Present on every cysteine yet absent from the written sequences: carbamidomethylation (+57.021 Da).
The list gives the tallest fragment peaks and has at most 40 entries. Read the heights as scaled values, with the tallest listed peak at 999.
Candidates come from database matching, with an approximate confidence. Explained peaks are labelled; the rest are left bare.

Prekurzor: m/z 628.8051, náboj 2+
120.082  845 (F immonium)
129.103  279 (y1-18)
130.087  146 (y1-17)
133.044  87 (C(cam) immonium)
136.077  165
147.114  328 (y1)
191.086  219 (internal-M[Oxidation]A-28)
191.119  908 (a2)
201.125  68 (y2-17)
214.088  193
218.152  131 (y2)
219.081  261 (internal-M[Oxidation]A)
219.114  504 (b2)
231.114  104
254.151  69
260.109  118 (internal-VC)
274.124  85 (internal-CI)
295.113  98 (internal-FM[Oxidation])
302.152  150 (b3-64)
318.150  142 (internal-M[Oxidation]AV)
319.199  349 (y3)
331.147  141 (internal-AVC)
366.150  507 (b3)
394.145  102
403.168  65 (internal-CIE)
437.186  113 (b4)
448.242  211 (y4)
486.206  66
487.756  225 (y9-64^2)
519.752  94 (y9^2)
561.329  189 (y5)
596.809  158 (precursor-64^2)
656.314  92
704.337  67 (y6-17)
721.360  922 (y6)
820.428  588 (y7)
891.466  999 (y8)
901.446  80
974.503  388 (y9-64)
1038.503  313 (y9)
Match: AFM[Oxidation]AVCIETAK
Reliability: confident
PTMs: oxidation on M3
Calculated mass: 1255.5941 Da
Mass error: +1.2 ppm
Matched intensity: 92%
Bond coverage: 9 of 10
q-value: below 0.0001
Measured neutral mass: 1255.596 Da
Stretches of unproven order: A1-F2

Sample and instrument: The sample was digested using trypsin. Peptides were fragmented with HCD and the spectra were recorded on Orbitrap Exploris 480.